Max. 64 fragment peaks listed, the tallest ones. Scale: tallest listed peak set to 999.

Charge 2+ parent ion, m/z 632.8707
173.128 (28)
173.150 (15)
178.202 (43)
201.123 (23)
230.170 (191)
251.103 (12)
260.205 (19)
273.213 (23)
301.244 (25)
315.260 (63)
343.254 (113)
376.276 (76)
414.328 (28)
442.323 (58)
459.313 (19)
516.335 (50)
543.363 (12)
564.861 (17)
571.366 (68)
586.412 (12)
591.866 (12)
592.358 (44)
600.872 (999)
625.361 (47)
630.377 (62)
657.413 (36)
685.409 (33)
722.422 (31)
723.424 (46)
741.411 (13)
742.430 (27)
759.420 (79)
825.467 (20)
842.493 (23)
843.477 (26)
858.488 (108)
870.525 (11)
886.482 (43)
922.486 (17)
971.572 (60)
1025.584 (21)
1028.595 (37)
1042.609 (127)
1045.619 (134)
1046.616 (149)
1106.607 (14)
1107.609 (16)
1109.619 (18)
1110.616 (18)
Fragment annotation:
230.17 → intact tag
315.26 → a1
343.25 → b1
376.28 → y1
414.33 → a2
442.32 → b2
459.31 → y2-CH4SO
516.34 → y3-CH4SO
571.37 → b3
600.87 → precursor-CH4SO(2+)
630.38 → y4-CH4SO
657.41 → a4
685.41 → b4
742.43 → b5
759.42 → y5-CH4SO
825.47 → b6-CH4SO
858.49 → y6-CH4SO
922.49 → y6
Candidate: (+229.16)-LVENGM(+15.99)K(+229.16), probability 99%
Modified residues: a TMT 6/10/11-plex tag on the N-terminus, oxidation on M6 and a TMT 6/10/11-plex tag on K7
Share of listed intensity explained: 65%
Bond coverage: 6 of 6
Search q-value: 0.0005
From protein: Long-chain specific acyl-CoA dehydrogenase, mitochondrial (Acadl, P51174)
Taxon: Mus musculus
Neutral mass: 1263.727 Da
Order taken from the database: none

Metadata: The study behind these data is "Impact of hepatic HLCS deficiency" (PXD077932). Sample origin: Mus musculus. Recorded for this sample: run type: fraction series; material: liver; genotype: Hlcs floxed; time: 24 h fasted; tmt mix: eGFP-injected control and iCre-injected Hlcs liver knockout; fraction: 4. The proteins were cleaved with trypsin. Acquired on Orbitrap Fusion Lumos with HCD.